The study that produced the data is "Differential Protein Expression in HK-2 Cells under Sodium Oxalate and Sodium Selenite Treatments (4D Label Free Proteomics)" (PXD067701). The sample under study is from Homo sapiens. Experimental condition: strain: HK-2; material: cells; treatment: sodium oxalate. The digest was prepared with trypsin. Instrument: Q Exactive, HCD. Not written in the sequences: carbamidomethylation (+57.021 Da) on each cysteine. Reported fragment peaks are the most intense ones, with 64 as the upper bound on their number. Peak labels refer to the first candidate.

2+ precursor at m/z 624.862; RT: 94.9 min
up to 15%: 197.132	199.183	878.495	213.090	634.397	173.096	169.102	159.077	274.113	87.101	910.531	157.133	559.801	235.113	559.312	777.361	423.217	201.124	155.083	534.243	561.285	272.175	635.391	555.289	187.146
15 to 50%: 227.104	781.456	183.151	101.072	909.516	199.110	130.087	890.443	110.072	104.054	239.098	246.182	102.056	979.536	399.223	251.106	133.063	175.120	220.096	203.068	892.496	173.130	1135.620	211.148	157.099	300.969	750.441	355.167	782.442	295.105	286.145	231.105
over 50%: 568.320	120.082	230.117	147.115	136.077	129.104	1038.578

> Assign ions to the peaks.
y1 +K at 147.115, y2 +V at 246.182, y5 +FQL at 634.397, y6 +F at 781.456, y7 +Q at 909.516, y8 +E at 1038.578, y9 +P at 1135.620, y9²⁺ at 568.320, b2 +LP at 211.148, b7 at 890.443, y1-H2O at 129.104, y1-NH3 at 130.087, y7-NH3 at 892.496, y9-H2O²⁺ at 559.312, y9-NH3²⁺ at 559.801, a2 at 183.151, int. PEQFFQ at 777.361, immonium Q at 101.072, immonium E at 102.056, immonium F at 120.082

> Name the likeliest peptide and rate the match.
  LPEQFFQLVK 0.99

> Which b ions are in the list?
b2 and b7.

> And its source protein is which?
Leucine-rich repeat-containing protein 1 (LRRC1, Q9BTT6), residues 51 to 60.

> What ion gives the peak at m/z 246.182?
The peak at m/z 246.182 is y2: the last 2 residues (VK), charge 1+.